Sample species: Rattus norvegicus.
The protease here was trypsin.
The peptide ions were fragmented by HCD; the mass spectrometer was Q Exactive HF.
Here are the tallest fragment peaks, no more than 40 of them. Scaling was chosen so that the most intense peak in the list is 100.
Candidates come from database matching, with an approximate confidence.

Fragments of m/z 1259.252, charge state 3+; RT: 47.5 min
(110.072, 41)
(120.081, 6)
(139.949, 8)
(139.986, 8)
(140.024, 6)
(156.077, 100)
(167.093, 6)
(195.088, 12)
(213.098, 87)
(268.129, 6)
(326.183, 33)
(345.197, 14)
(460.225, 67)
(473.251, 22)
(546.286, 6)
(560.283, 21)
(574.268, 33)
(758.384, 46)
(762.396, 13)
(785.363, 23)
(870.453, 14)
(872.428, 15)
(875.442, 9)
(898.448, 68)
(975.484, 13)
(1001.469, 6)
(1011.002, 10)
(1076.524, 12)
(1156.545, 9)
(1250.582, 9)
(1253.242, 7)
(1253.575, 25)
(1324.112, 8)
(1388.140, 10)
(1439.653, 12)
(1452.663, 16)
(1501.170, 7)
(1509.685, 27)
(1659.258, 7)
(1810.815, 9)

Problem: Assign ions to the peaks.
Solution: 156.077 [y1] | 213.098 [y2] | 326.183 [y3] | 473.251 [y4] | 560.283 [y5] | 758.384 [y7] | 872.428 [y8] | 1001.469 [y9] | 1439.653 [y25²⁺] | 345.197 [b1] | 460.225 [b2] | 574.268 [b3] | 785.363 [b5] | 898.448 [b6] | 762.396 [b11²⁺] | 875.442 [b13²⁺] | 975.484 [b15²⁺] | 1011.002 [b16²⁺] | 1076.524 [b17²⁺] | 1156.545 [b18²⁺] | 1250.582 [b20²⁺] | 1324.112 [b21²⁺] | 1388.140 [b22²⁺] | 1452.663 [b23²⁺] | 1509.685 [b24²⁺] | 195.088 [y2-H2O] | 1501.170 [b24-NH3²⁺] | 870.453 [a6] | 1253.242 [precursor-H2O³⁺] | 1253.575 [precursor-NH3³⁺] | 110.072 [Imm-H] | 120.081 [Imm-F]

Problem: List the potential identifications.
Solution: (+229.16)-DDNPNLPPFQRPEAEAMC(+57.02)TSFQENPTSFLGH (0.99)

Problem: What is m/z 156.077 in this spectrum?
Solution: The peak at m/z 156.077 belongs to y1, i.e. the last residue (H), charge 1+.

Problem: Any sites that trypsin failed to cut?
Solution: Count: 0.